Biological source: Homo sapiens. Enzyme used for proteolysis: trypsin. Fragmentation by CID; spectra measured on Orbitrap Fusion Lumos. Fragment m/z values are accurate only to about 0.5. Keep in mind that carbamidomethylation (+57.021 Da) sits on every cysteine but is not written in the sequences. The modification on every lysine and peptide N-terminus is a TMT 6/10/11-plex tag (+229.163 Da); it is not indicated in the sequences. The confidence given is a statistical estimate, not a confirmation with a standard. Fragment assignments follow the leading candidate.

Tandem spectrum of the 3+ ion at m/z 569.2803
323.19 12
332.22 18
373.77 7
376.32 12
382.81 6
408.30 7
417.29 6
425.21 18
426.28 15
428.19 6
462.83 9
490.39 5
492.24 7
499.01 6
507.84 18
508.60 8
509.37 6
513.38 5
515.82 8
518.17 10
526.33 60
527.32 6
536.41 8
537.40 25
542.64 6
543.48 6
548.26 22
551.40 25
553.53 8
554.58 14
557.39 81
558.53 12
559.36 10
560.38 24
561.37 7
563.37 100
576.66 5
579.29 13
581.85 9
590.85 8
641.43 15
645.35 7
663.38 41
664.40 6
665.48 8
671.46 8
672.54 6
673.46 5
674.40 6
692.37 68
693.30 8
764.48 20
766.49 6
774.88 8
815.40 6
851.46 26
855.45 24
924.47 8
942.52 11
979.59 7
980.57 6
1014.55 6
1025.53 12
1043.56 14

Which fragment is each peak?
ion	m/z
y5++	332.22
y6-H2O++	373.77
y6++	382.81
y3-NH3	408.30
y3	425.21
b6-H2O++	462.83
b2	492.24
y8++	507.84
b7-H2O++	513.38
y4	526.33
y4 iso1	527.32
a3	551.40
precursor-H2O+++	563.37
b3	579.29
b8-H2O++	581.85
b8++	590.85
b9++	641.43
y5-H2O	645.35
y5	663.38
y5 iso1	664.40
b4-H2O	674.40
b4	692.37
b4 iso1	693.30
y6	764.48
b11++	766.49
y7	851.46
b5	855.45
b6-H2O	924.47
b6	942.52
y8	1014.55
b7-H2O	1025.53
b7	1043.56

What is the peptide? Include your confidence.
MMSLYSTHTYSR - very high

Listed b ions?
b2, b3, b4, b5, b6, b7, b8, b9 and b11.

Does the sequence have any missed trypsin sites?
There are none.

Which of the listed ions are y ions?
y3, y4, y5, y6, y7 and y8.